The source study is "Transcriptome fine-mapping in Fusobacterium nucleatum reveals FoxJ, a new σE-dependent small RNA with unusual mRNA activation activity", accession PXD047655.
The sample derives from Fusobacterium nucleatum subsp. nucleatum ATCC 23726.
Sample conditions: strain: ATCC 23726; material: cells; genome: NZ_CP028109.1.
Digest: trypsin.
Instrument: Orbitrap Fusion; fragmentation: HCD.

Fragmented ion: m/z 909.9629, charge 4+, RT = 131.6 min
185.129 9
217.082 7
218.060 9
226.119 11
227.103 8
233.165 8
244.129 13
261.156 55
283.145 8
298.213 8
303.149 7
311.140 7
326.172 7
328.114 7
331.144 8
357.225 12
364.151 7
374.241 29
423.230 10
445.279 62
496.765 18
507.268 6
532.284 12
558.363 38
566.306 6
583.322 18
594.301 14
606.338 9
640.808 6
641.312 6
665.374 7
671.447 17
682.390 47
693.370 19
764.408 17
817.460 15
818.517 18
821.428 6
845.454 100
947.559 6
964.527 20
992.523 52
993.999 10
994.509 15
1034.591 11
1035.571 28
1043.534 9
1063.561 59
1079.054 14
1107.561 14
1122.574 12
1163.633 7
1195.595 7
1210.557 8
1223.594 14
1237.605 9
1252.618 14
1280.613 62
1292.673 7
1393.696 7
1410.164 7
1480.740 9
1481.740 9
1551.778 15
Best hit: TVRPEVYFAC[Carbamidomethyl]GISGAIQHVAGMEESEFIIAINK (99%)
Elemental formula: C162H254N42O49S2; Monoisotopic mass: 3635.8116 Da; Error: +3.0 ppm; Intensity explained: 89%; Organism: Fusobacterium nucleatum; Observed mass: 3635.822 Da; Residues whose order the peaks leave open: T1-R3, P4-E5, G14-H18, N32-K33
Matched peaks:
- 261.16: y2
- 374.24: y3
- 445.28: y4
- 558.36: y5
- 671.45: y6
- 818.52: y7
- 947.56: y8
- 1034.59: y9
- 1163.63: y10
- 1292.67: y11
- 1551.78: y14
- 1122.57: y21²⁺
- 357.23: b3
- 583.32: b5
- 682.39: b6
- 845.45: b7
- 423.23: b7²⁺
- 992.52: b8
- 496.77: b8²⁺
- 1063.56: b9
- 532.28: b9²⁺
- 1223.59: b10
- 1280.61: b11
- 640.81: b11²⁺
- 1393.70: b12
- 1480.74: b13
- 994.00: b18²⁺
- 1043.53: b19²⁺
- 1079.05: b20²⁺
- 1107.56: b21²⁺
- 1237.61: b23²⁺
- 1410.16: b26²⁺
- 244.13: y2-NH3
- 817.46: a7
- 964.53: a8
- 1035.57: a9
- 1195.60: a10
- 1252.62: a11
- 185.13: internal AI
- 217.08: internal ES
- 218.06: internal C[Carbamidomethyl]G
- 227.10: internal PE
- 283.15: internal YF-CO
- 298.21: internal IIA
- 311.14: internal YF
- 326.17: internal PEV
- 331.14: internal C[Carbamidomethyl]GI
- 364.15: internal SEF
- 641.31: b11²⁺ iso1
- 994.51: b18²⁺ iso1
- 1481.74: b13 iso1